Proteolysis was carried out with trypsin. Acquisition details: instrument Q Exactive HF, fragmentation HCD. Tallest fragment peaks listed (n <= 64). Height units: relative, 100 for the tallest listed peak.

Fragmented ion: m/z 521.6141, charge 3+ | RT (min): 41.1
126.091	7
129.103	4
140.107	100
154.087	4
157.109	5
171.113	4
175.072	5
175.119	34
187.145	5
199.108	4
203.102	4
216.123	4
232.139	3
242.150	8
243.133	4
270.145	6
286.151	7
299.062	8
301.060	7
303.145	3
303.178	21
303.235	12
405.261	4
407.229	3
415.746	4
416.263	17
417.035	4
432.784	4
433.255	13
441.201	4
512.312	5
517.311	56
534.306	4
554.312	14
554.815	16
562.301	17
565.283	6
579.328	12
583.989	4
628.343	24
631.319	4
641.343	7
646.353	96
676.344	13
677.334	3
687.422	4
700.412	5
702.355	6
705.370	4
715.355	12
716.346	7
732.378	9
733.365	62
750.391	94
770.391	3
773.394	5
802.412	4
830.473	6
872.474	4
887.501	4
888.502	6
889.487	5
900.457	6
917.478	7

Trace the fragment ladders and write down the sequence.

Given a precursor m/z of 521.6141 and a charge of 3+, the neutral mass equals 1561.820 Da.

y ions read from the C-terminal end; the starting point is water plus a proton (19.018):
y1 175.119: +156.101 = R
y2 303.178: +128.059 = Q
y3 416.263: +113.085 = L/I
y4 517.311: +101.048 = T
y5 646.353: +129.042 = E
y? 830.473: +184.120 = a gap that may be A + L/I (this step gives no order)
y? 887.501: +57.028 = G
Gap from the last y ion to MH+: 675.33 = a gap (residues unknown)

Reading the b ions from the N-terminus, with a proton (1.007) as the start:
b? 433.255: +432.248 = a gap (residues unknown)
b? 562.301: +129.046 = E
b? 676.344: +114.043 = N
b? 733.365: +57.021 = G
b? 917.478: +184.113 = a gap that may be A + L/I (this step gives no order)

From these steps alone: [gap 432.248]ENG[gap 184.113]ETLQR. Leu and Ile weigh the same, so both are written L.

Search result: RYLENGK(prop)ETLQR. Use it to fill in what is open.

432.248 Da is RYL, whose residues add up to 432.249.
184.113 Da is K(prop), whose residues add up to 184.121.
Total: 1561.821 Da calculated, 1561.820 Da from the precursor.

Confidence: good, 90%
Assignments: {"157.109": "y1-H2O+", "175.119": "y1+", "242.150": "int GK(prop)", "243.133": "int LE", "286.151": "y2-NH3+", "303.145": "b2-NH3+", "303.178": "y2+", "405.261": "a3+", "407.229": "y6-NH3++", "415.746": "y6++", "416.263": "y3+", "433.255": "b3+", "517.311": "y4+", "534.306": "a4+", "562.301": "b4+", "565.283": "b9-H2O++", "628.343": "y5-H2O+", "646.353": "y5+", "676.344": "b5+", "705.370": "a6+", "715.355": "b6-H2O+", "716.346": "b6-NH3+", "733.365": "b6+", "830.473": "y6+", "887.501": "y7+", "889.487": "a7+", "900.457": "b7-NH3+", "917.478": "b7+"}